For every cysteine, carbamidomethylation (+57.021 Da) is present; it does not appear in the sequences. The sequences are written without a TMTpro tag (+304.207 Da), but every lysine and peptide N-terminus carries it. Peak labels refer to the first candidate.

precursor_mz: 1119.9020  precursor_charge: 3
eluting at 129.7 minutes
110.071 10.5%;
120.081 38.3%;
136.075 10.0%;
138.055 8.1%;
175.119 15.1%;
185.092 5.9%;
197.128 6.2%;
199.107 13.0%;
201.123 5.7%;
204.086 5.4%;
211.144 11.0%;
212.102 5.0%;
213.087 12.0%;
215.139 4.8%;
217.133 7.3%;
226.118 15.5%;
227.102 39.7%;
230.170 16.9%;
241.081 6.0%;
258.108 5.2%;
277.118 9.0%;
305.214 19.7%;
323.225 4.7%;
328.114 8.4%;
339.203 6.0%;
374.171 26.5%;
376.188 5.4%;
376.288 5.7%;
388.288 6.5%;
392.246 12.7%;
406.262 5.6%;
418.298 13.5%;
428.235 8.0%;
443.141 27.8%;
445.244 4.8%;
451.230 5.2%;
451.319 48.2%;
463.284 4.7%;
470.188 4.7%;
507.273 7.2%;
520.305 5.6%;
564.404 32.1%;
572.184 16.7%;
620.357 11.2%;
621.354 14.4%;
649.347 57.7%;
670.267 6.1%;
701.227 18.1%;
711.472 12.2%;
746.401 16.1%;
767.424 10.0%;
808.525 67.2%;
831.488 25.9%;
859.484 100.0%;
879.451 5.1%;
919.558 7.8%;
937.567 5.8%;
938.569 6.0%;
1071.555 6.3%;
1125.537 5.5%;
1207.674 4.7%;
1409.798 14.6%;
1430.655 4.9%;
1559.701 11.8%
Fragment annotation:
- 451.319: y1 +K
- 564.404: y2 +L
- 711.472: y3 +F
- 808.525: y4 +P
- 937.567: y5 +E
- 1409.798: y9
- 392.246: b1 +S
- 520.305: b2 +Q
- 649.347: b3 +E
- 746.401: b4 +P
- 859.484: b5 +L
- 1071.555: b7 +PD
- 1430.655: b10 +DDE
- 1559.701: b11 +E
- 919.558: y5-H2O
- 621.354: a3
- 831.488: a5
- 185.092: int PD-CO
- 199.107: int EP-CO
- 211.144: int PL
- 213.087: int PD
- 227.102: int EP
- 258.108: int QE
- 277.118: int EF
- 328.114: int PDD
- 374.171: int PEF
- 376.188: int EFV
- 443.141: int PDDD
- 572.184: int PDDDE
- 701.227: int PDDDEE
- 120.081: imm F
- 305.214: whole tag
- 938.569: y5 iso1
Match: SQEPLPDDDEEFELPEFVEPFLK, probability 99%
Modified residues: only the fixed ones | Molecular formula: C142[13C]14H231N27[15N]4O50 | Mass error: +0.1 ppm | Explained intensity: 75% | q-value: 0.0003 | Observed mass: 3356.684 Da

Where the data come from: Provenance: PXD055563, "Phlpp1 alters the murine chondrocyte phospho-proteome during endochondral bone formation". Source species: Mus musculus. The sample: material: chondrocytes; extract: total protein (unenriched); fraction: 06. Peptides were generated by digestion with trypsin. The mass spectrometer was Orbitrap Fusion Lumos.